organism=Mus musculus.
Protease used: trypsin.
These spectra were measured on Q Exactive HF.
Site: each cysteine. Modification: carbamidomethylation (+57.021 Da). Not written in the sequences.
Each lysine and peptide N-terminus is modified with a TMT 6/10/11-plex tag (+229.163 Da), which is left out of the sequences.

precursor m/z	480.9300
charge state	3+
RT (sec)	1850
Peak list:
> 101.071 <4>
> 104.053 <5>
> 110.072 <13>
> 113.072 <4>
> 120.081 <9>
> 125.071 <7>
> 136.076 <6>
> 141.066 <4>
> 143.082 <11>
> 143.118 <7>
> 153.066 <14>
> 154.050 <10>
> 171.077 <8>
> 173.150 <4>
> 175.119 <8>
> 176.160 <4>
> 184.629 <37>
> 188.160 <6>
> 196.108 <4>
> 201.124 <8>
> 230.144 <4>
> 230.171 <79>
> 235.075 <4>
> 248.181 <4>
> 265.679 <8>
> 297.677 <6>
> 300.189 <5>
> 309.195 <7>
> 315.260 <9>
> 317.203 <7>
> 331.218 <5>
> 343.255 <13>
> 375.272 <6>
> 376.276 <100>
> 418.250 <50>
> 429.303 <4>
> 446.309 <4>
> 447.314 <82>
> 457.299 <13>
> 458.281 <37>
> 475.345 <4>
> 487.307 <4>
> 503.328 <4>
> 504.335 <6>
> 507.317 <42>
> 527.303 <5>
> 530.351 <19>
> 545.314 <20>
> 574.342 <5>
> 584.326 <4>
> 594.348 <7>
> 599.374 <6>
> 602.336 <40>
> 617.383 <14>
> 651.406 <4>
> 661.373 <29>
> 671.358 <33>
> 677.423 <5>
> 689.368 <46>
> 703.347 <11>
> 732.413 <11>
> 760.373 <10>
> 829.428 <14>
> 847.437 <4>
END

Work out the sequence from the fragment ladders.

The precursor ion (m/z 480.9300, charge 3+) has a neutral mass of 1439.768 Da.

y series, C-terminal end first, starting from the mass of water plus a proton (19.018):
y1 376.276: +357.258 = K(+229.16)
y2 447.314: +71.038 = A
y3 594.348: +147.034 = M(+15.99)
Interval from the last y ion to the full peptide (MH+): 846.43 = a stretch that the mass alone does not identify

b ions: N-terminus first, starting mass one proton (1.007):
b1 343.255: +342.248 = L/I with the terminal +229.16
b2 458.281: +115.026 = D
b3 545.314: +87.033 = S
b4 602.336: +57.022 = G
b5 689.368: +87.032 = S
b7 847.437: +158.069 = possibly A + S, or G + T
How far from the last b ion to MH+ minus water? 575.33 = a stretch that the mass alone does not identify

From these steps alone: LDSGS[158.069]M[+15.9949]AK. L is written for L/I.

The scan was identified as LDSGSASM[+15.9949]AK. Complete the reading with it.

158.069: AS, 158.069 by calculation
The whole peptide comes to 1439.770 Da, against 1439.768 measured.

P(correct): 99%
Peak assignments: 376.276: y1 | 447.314: y2 | 594.348: y3 | 297.677: y3^2 | 343.255: b1 | 458.281: b2 | 545.314: b3 | 602.336: b4 | 689.368: b5 | 847.437: b7 | 429.303: y2-18 | 530.351: y3-64 | 265.679: y3-64^2 | 617.383: y4-64 | 527.303: b3-18 | 584.326: b4-18 | 671.358: b5-18 | 829.428: b7-18 | 315.260: a1 | 574.342: a4 | 661.373: a5 | 235.075: internal SM[+15.9949] | 104.053: Imm-M | 230.171: intact tag